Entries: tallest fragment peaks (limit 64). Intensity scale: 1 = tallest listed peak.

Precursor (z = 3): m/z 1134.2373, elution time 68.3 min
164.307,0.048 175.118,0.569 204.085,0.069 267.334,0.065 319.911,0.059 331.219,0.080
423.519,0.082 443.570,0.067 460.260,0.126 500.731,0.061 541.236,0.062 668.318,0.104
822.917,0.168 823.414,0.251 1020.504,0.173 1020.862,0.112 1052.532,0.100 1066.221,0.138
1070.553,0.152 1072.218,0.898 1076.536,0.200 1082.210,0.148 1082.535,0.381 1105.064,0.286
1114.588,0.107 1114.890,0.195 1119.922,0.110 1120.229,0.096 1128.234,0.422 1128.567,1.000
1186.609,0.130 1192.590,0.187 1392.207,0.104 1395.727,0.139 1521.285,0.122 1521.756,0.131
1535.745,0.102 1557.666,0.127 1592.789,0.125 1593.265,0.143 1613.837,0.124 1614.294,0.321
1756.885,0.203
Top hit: ADFREPNAEVPRPIPHIGPDYIPTEEERR
Estimated probability: 60%
Not ruled out: other (40%)
Observed mass: 3399.690 Da
Ions assigned: 175.118 is y1 +R; 331.219 is y2 +R; 460.260 is y3 +E; 1192.590 is y9; 1072.218 is y27(3+); 1592.789 is b14; 1105.064 is b20(2+); 1535.745 is b27(2+); 1128.234 is precursor-18(3+); 1128.567 is precursor-17(3+)

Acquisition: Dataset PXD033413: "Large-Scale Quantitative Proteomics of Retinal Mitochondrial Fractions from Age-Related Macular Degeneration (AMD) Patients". Species of origin: Homo sapiens. Sample details: material: retinal pigment epithelium, organelle-enriched fraction; clinical group: early AMD (Minnesota Grading System stage 2). Protease used: trypsin. The peptides were measured on Orbitrap Fusion Lumos.